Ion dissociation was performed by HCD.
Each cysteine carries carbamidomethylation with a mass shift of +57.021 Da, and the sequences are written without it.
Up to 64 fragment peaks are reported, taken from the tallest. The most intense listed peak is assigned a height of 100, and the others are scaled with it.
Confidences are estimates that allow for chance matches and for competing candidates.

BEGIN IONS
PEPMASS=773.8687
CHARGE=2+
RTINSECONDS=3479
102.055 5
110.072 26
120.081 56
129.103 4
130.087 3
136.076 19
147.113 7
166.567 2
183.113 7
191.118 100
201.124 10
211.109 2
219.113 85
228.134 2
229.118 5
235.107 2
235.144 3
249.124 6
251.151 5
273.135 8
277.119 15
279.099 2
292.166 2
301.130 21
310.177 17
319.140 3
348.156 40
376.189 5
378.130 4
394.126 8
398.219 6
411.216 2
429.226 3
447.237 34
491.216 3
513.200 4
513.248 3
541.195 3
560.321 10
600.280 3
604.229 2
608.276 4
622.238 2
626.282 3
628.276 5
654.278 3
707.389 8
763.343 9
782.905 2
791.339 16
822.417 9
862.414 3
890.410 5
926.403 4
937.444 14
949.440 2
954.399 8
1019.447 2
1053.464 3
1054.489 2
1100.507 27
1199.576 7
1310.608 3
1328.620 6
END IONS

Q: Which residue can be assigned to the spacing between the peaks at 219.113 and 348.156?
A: gap=129.043; residue=glutamate (E); residue mass=129.043

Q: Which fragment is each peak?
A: 147.11 -> y1, 310.18 -> y2, 447.24 -> y3, 560.32 -> y4, 707.39 -> y5, 822.42 -> y6, 937.44 -> y7, 1199.58 -> y9, 1328.62 -> y10, 219.11 -> b2, 348.16 -> b3, 129.10 -> y1-H2O, 130.09 -> y1-NH3, 292.17 -> y2-H2O, 429.23 -> y3-H2O, 1310.61 -> y10-H2O, 191.12 -> a2, 201.12 -> internal EV-CO, 211.11 -> internal EV-H2O, 229.12 -> internal EV, 249.12 -> internal FE-CO, 251.15 -> internal LH, 273.14 -> internal HY-CO, 277.12 -> internal FE, 279.10 -> internal YD, 301.13 -> internal HY, 376.19 -> internal FEV, 378.13 -> internal DDF, 394.13 -> internal YDD, 398.22 -> internal FLH, 491.22 -> internal DDFL, 513.25 -> internal DFLH, 541.20 -> internal YDDF, 102.06 -> Imm-E, 110.07 -> Imm-H, 120.08 -> Imm-F, 136.08 -> Imm-Y

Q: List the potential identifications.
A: AFEVYDDFLHYK
Match probability: 99%

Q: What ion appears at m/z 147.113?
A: m/z 147.113 corresponds to y1, i.e. the last residue (K), charge 1+.

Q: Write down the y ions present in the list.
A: y1, y2, y3, y4, y5, y6, y7, y9 and y10.

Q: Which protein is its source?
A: Dipeptidyl peptidase 1 (CTSC, P53634), residues 373 to 384.